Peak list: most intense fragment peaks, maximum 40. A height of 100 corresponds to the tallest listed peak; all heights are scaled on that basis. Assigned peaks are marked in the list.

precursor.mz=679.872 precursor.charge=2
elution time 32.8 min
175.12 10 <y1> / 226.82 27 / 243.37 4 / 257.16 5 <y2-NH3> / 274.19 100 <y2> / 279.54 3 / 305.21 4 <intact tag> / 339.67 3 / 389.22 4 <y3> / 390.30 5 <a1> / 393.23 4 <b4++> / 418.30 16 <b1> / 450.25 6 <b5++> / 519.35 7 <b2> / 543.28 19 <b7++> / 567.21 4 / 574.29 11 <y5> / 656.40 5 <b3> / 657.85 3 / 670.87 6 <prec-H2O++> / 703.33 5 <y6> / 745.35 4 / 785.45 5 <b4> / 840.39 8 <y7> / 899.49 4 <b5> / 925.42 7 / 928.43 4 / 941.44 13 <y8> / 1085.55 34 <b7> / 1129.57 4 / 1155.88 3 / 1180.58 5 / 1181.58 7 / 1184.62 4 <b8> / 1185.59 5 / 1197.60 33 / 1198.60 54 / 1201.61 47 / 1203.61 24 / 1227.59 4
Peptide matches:
1. [TMTpro]-LTHENADVR 99%
Modified residues: a TMTpro tag on the N-terminus; Monoisotopic mass: 1357.7275 Da; Share of listed intensity explained: 53%; Bonds covered: 8 of 8; Taxon: Bdellovibrio bacteriovorus; Precursor neutral mass: 1357.729 Da; Residues the ladder does not order: none

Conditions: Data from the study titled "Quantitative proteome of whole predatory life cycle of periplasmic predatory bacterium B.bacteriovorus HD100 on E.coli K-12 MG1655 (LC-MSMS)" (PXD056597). Origin (species): Bdellovibrio bacteriovorus HD100. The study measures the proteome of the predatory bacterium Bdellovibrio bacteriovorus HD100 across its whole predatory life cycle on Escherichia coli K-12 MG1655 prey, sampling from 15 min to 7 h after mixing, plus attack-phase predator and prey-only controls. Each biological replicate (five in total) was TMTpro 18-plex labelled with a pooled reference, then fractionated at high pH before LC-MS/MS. Recorded for this sample: strain: HD100 and K-12 MG1655; material: cell pellet; genotype: wild type; medium: Ca/HEPES buffer. Proteolysis was carried out with trypsin. MS/MS acquired on Orbitrap Fusion Lumos.